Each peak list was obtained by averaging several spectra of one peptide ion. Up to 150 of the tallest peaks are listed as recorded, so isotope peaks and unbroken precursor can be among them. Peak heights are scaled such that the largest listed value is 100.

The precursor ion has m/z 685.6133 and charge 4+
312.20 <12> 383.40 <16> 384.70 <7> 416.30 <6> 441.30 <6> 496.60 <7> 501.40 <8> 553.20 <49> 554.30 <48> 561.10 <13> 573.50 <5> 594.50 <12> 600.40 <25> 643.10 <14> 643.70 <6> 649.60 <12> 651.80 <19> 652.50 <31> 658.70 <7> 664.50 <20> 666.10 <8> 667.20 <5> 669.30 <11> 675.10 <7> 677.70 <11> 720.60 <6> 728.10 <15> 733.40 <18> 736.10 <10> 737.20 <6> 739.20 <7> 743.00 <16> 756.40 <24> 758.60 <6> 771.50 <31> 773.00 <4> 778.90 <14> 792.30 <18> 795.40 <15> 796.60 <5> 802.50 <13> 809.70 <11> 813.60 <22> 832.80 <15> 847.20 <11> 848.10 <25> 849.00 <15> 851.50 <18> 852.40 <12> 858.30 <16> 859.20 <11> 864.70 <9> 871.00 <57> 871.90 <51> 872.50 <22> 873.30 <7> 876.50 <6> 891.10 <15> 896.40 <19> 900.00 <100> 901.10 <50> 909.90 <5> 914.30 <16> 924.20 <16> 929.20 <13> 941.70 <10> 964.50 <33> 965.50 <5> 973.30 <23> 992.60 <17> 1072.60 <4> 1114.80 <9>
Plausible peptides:
1. KAIDDAAAGKPFDTSLLETLEGLAHR: 0.99
PTMs: none
Elemental formula: C120H195N33O40
Calculated monoisotopic mass: 2738.4239 Da
Matched intensity: 37%
Backbone bonds with an ion: 13 of 25
Source protein: tRNA hydroxylation protein P (trhP, P76403)
Residues: 307-332
Species: Escherichia coli
Residues whose order the peaks leave open: K1-D4, F12-D13, T14-L17, L20-E21, G22-L23, H25-R26
Marked peaks: 312.20 y2; 383.40 y3; 553.20 y5; 720.60 y13^2; 733.40 y21^3; 736.10 b15-18^2; 756.40 b8; 771.50 y22^3; 795.40 y7; 796.60 y7 M+1; 813.60 b9; 851.50 y15^2; 858.30 b17^2; 896.40 y8; 900.00 y16^2; 941.70 b10; 964.50 y17^2; 973.30 b19^2; 992.60 y18^2

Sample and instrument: Origin (species): Escherichia coli. Fragmentation used: CID. Low-resolution MS/MS; allow 0.5 m/z on fragment masses.